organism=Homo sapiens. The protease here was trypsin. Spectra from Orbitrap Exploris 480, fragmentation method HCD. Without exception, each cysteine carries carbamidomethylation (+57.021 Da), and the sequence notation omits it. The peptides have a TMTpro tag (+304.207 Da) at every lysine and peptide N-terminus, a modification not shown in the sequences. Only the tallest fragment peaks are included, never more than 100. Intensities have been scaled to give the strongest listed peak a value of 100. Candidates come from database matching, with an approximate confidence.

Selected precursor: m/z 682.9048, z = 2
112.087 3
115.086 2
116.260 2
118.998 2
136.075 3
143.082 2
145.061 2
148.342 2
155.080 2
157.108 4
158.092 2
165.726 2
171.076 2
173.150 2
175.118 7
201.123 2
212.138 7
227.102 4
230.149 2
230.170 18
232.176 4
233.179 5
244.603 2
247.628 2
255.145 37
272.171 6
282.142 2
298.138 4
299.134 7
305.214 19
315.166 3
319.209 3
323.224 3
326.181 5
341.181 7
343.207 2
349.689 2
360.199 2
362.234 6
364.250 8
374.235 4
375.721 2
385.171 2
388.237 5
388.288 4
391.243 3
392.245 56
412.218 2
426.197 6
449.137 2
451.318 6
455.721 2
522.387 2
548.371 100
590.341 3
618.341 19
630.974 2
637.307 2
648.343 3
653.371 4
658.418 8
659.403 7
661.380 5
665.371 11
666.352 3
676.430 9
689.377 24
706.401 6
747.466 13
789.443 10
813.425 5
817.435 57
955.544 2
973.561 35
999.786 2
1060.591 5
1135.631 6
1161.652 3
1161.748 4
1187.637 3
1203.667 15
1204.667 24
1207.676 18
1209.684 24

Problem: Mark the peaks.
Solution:
451.318 y1 +K
548.371 y2 +P
676.430 y3 +Q
747.466 y4 +A
374.235 y4 2+
973.561 y6 +PE
392.245 b1 +S
618.341 b3 +PE
689.377 b4 +A
817.435 b5 +Q
658.418 y3-H2O
659.403 y3-NH3
955.544 y6-H2O
364.250 a1
590.341 a3
661.380 a4
789.443 a5
227.102 internal PE
298.138 internal PEA
426.197 internal PEAQ
305.214 cleaved tag

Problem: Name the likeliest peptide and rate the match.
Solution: SPEAQPK, 90%

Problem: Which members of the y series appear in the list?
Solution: y1, y2, y3, y4 and y6.

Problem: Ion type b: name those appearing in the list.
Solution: b1, b3, b4 and b5.